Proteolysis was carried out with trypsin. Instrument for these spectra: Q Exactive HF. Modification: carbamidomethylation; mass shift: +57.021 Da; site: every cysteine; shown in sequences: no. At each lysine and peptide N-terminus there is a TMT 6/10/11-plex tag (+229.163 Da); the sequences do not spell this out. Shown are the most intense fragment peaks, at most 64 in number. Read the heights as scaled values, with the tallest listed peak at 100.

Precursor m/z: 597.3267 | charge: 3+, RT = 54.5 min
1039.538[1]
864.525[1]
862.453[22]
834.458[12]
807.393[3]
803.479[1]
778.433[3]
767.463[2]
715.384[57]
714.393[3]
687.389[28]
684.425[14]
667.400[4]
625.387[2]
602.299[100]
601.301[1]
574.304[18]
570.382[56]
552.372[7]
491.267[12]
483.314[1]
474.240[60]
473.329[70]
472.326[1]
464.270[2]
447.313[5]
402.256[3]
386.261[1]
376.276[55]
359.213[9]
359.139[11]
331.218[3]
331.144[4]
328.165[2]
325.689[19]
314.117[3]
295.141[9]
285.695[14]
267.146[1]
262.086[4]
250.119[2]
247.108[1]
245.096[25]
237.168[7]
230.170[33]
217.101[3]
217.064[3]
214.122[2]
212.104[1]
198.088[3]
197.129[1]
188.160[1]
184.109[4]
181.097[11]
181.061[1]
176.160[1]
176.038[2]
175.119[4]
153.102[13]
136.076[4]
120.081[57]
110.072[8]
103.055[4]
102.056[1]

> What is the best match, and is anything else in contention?
EDQIFPM[+15.9949]NPPK (prob. 99%)

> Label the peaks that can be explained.
376.276  y1
473.329  y2
237.168  y2++
570.382  y3
285.695  y3++
684.425  y4
359.213  b1
474.240  b2
602.299  b3
715.384  b4
862.453  b5
552.372  y3-H2O
667.400  y4-NH3
767.463  y5-CH4SO
331.218  a1
574.304  a3
687.389  a4
834.458  a5
184.109  internal NP-CO
212.104  internal NP
217.101  internal PM[+15.9949]-CO
245.096  internal PM[+15.9949]
262.086  internal M[+15.9949]N
359.139  internal PM[+15.9949]N
102.056  immonium E
120.081  immonium F
230.170  intact tag

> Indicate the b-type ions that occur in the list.
b1, b2, b3, b4 and b5.